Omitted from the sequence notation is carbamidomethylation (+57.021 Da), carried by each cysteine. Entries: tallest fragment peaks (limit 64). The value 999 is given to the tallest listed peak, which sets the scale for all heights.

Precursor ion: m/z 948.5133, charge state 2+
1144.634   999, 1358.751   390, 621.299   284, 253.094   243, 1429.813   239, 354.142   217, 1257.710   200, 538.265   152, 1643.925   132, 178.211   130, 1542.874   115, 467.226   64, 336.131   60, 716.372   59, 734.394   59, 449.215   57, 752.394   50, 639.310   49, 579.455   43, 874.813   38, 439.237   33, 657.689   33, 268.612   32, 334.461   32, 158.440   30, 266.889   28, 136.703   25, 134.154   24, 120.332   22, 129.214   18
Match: DHTLATLPAGSVIGTSSLR
Certainty: 0.90
Mods: none | Formula: C81H138N24O28 | Bond coverage: 6 of 18 | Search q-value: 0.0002 | Stretches of unproven order: D1-H2, P8-R19
Explained peaks:
  1144.63 y12
  1257.71 y13
  1358.75 y14
  1429.81 y15
  1542.87 y16
  1643.93 y17
  253.09 b2
  354.14 b3
  467.23 b4
  538.27 b5
  639.31 b6
  752.39 b7
  336.13 b3-18
  449.22 b4-18
  621.30 b6-18
  734.39 b7-18

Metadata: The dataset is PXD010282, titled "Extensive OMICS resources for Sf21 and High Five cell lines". Species in the dataset: Spodoptera frugiperda and Trichoplusia ni. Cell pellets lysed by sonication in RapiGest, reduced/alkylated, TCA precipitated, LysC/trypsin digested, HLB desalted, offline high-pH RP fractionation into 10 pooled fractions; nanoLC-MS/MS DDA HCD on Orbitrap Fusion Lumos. Recorded for this sample: strain: High Five; material: cells; extract: tryptic peptides, high pH reversed-phase prefractionated; method: MaxQuant Andromeda peak list, HCD FTMS. Proteins were cut into peptides with trypsin. Note that fragments of known charge are reported as if singly charged.